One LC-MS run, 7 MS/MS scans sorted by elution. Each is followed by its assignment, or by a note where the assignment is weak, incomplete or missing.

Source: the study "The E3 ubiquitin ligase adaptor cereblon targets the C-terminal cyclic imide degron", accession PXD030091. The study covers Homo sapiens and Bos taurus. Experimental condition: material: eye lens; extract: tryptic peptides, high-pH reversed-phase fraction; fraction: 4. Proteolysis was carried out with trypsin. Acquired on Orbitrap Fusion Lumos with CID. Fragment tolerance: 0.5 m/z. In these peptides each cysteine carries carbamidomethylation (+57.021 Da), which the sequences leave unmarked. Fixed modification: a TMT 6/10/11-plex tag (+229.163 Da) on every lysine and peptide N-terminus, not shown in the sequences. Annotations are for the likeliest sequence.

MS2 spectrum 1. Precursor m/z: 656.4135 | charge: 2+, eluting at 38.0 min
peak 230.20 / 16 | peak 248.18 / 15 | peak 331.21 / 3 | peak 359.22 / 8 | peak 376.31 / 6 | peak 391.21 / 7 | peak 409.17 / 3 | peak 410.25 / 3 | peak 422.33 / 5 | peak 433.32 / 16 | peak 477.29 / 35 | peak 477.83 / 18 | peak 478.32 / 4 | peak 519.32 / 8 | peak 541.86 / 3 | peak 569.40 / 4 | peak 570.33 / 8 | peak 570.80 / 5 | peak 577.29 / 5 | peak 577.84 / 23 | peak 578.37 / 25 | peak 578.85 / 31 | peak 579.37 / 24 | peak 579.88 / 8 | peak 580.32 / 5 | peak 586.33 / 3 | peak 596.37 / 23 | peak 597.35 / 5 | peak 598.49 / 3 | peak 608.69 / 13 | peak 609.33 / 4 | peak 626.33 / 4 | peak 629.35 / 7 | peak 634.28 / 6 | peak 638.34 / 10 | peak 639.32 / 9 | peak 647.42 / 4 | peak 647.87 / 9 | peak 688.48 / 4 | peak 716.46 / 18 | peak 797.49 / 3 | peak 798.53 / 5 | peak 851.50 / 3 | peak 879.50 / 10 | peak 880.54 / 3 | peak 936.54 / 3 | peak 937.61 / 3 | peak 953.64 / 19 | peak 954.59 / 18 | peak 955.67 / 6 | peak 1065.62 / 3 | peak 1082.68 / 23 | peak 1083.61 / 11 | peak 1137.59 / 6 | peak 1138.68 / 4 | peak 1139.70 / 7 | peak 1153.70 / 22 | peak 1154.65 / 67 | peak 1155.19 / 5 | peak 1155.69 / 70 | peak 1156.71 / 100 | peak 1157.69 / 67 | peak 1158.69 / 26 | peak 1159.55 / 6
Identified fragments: no assignments
Matches: no reliable match
Observed mass: 1310.812 Da

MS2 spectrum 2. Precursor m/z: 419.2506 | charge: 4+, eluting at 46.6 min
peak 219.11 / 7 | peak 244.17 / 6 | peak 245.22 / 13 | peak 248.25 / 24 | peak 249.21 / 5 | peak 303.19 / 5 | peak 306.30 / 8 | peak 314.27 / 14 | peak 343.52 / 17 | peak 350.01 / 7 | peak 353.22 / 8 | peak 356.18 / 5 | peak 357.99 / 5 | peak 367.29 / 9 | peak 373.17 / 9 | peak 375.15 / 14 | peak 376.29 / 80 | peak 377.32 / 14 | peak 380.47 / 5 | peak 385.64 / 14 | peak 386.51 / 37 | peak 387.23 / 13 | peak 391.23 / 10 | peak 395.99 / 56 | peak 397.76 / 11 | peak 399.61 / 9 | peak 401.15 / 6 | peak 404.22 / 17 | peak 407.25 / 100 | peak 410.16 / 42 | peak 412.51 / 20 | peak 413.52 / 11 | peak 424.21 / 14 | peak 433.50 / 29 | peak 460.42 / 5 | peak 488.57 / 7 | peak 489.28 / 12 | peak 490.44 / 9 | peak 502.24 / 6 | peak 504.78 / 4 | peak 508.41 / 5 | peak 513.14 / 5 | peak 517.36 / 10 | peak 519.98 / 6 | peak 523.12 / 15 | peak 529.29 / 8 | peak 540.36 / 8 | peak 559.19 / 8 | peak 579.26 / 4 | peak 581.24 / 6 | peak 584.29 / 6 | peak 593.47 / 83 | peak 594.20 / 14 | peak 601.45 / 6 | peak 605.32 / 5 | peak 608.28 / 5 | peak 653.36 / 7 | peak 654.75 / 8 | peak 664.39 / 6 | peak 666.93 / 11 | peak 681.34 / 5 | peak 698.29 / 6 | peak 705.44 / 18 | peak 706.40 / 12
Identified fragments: no assignments
Matches: no peptide assigned
Observed mass: 1672.973 Da

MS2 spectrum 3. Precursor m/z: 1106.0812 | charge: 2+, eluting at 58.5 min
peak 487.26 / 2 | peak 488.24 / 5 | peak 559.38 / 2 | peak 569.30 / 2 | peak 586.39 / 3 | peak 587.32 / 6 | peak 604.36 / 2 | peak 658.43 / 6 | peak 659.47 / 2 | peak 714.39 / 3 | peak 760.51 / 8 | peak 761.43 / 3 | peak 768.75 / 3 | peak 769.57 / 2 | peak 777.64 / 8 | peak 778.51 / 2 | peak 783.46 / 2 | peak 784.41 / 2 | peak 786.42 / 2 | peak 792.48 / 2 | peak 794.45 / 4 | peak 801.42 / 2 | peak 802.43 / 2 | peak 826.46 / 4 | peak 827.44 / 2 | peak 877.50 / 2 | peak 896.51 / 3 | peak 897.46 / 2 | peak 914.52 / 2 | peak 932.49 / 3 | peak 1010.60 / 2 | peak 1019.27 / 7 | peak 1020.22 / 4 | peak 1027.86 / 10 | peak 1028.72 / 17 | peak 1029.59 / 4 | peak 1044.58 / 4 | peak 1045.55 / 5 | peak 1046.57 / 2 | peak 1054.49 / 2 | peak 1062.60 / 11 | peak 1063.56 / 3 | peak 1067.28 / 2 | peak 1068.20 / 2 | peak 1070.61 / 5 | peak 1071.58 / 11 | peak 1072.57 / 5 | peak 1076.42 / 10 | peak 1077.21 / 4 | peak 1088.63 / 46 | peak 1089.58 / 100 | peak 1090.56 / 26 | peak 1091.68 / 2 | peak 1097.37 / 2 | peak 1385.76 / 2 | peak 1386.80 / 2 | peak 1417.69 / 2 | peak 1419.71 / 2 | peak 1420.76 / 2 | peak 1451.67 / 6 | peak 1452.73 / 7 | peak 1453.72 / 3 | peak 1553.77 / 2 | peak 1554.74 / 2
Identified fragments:
m/z 658.43: b4+
m/z 877.50: y6+
m/z 1452.73: y12+
m/z 1453.72: y12+ M+1
Matches:
1. RSQGTCDSAAAMSGILK (prob. 40%)
Observed mass: 2210.148 Da

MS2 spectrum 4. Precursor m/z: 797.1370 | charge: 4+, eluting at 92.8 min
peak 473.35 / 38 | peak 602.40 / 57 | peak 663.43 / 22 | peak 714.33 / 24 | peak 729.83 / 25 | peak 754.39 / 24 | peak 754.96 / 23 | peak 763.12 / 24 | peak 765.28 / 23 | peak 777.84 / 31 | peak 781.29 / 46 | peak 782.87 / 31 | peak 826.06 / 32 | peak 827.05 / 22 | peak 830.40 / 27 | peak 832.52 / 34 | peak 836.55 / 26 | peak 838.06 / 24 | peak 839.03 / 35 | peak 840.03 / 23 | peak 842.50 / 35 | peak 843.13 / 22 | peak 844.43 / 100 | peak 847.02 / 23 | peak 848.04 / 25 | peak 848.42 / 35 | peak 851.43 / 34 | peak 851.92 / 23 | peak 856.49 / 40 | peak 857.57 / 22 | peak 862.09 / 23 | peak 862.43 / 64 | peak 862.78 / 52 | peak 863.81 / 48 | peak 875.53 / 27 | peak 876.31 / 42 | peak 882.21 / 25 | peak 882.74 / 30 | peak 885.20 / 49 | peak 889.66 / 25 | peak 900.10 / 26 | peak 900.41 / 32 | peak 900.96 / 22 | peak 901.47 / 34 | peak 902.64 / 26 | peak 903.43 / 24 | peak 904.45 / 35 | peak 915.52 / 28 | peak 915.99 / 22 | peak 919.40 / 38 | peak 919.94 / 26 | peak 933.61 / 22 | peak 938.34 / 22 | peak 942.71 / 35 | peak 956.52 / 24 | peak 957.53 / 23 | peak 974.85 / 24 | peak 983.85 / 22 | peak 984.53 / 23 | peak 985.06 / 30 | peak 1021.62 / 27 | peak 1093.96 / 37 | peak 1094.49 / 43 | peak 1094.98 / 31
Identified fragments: no assignments
Matches: unknown
Observed mass: 3184.519 Da

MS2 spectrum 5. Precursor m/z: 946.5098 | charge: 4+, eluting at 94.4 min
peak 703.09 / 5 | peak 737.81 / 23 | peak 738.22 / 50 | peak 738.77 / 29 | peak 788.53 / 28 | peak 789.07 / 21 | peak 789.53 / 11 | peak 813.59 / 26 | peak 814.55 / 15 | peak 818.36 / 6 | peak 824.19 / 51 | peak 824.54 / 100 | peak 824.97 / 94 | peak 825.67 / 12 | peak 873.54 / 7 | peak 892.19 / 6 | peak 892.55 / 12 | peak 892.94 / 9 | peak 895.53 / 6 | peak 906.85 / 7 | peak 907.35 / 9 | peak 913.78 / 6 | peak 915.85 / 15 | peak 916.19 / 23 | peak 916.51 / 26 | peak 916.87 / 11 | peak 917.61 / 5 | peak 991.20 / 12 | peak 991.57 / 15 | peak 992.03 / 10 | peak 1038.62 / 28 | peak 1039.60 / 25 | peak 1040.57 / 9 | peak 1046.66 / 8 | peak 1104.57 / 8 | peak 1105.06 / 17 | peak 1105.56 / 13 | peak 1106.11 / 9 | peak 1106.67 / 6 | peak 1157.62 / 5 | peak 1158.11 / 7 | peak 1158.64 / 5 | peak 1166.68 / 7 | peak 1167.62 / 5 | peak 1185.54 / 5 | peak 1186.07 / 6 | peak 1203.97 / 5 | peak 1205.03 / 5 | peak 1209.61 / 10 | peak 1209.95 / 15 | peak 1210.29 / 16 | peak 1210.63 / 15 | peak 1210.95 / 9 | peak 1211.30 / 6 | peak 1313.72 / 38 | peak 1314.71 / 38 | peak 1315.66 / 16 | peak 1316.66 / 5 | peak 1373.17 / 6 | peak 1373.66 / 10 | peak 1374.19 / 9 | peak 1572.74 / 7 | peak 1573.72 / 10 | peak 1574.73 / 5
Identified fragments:
m/z 813.59: y7+
m/z 814.55: y7+ M+1
m/z 824.54: b16+++
m/z 916.19: b19+++
m/z 991.20: b21+++
m/z 1038.62: y9+
m/z 1046.66: b7+
m/z 1105.06: y18++
m/z 1166.68: y11+
m/z 1167.62: y11+ M+1
m/z 1313.72: y12+
m/z 1314.71: y12+ M+1
m/z 1373.66: b19++
m/z 1572.74: y15+
Matches:
1. GLQYLLEKGDYKDSGDFGAPQPQVQSVR (prob. 90%)
Mass error: -3.9 ppm
Intensity explained: 32%
Observed mass: 3782.010 Da
Residues whose order the peaks leave open: G1-E7, K8-D10, Y11-D13, S14-D16, G18-A19, P20-Q21, P22-R28

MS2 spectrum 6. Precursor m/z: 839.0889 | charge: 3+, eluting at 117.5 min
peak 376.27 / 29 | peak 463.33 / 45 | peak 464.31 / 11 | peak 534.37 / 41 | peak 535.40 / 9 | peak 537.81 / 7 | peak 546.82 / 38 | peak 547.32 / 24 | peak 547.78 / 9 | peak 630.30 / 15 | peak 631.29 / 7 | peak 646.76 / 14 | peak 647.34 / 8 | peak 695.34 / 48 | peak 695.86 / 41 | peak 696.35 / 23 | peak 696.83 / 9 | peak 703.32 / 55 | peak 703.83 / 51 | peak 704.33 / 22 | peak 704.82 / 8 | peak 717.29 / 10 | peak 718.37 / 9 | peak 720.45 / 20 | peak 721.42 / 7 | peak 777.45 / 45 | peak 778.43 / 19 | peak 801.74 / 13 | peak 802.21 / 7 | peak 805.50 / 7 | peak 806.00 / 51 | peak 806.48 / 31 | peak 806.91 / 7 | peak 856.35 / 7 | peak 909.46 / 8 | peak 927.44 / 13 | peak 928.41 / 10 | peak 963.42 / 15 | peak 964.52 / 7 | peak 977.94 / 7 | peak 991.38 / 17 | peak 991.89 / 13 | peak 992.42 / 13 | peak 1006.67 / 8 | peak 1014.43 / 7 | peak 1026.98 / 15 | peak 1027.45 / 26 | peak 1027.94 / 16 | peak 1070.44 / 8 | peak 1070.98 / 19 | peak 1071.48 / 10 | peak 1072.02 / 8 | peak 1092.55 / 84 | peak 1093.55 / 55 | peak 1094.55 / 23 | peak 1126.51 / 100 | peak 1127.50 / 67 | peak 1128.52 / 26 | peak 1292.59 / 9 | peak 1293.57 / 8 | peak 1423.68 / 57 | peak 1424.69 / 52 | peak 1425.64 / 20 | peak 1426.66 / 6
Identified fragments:
m/z 376.27: y1+
m/z 463.33: y2+
m/z 464.31: y2+ M+1
m/z 534.37: y3+
m/z 535.40: y3+ M+1
m/z 546.82: y8++
m/z 646.76: y10++ or b9-H2O++
m/z 695.34: y11++
m/z 703.32: b10-H2O++
m/z 720.45: y4+
m/z 721.42: y4+ M+1
m/z 777.45: y5+
m/z 778.43: y5+ M+1
m/z 963.42: b6+
m/z 964.52: b6+ M+1
m/z 991.38: b15++
m/z 1027.45: b16++
m/z 1070.98: b17++
m/z 1092.55: y8+
m/z 1093.55: y8+ M+1
m/z 1126.51: b7+
m/z 1127.50: b7+ M+1
m/z 1292.59: y10+ or b9-H2O+
m/z 1423.68: b10+
m/z 1424.69: b10+ M+1
Matches:
1. FELNDDYPSLPSMGWASK (prob. 99%)
Mass error: -2.3 ppm
Intensity explained: 60%
Observed mass: 2514.245 Da
Residues whose order the peaks leave open: F1-D6, P8-L10, P11-M13

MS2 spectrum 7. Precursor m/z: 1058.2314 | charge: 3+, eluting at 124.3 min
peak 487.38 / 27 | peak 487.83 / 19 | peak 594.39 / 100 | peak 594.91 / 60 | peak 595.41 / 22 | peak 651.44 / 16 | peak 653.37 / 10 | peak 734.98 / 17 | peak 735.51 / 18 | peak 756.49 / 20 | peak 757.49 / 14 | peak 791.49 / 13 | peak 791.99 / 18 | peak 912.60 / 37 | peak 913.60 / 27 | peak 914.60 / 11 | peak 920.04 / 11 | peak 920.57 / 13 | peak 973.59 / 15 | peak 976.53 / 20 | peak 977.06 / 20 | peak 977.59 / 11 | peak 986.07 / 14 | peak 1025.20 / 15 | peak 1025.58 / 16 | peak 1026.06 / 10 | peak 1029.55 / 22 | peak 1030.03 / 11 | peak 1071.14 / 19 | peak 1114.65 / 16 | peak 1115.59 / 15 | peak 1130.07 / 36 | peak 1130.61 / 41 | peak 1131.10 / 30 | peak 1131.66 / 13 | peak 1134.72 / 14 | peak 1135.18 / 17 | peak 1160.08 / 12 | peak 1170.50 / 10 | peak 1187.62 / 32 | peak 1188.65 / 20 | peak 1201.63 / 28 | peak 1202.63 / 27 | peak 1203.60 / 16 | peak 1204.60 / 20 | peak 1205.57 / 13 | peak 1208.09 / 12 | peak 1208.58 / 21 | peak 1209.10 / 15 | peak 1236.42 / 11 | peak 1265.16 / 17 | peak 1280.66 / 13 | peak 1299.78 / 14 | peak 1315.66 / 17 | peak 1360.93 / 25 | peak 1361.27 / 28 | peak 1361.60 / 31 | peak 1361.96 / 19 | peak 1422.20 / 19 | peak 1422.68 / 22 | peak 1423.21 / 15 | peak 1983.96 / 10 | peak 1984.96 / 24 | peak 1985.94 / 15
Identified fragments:
m/z 756.49: y7+
m/z 912.60: y9+
m/z 913.60: y9+ M+1
m/z 1030.03: b17++
m/z 1114.65: y11+ or y22++
m/z 1130.61: b19++
m/z 1160.08: b20++
m/z 1201.63: y12+
m/z 1202.63: y12+ M+1
m/z 1208.09: y24++
m/z 1209.10: b21++
m/z 1422.68: b25++
Matches:
1. YRIPADVDPLTITSSLSSDGVLTVNGPR (prob. 65%)
Observed mass: 3171.672 Da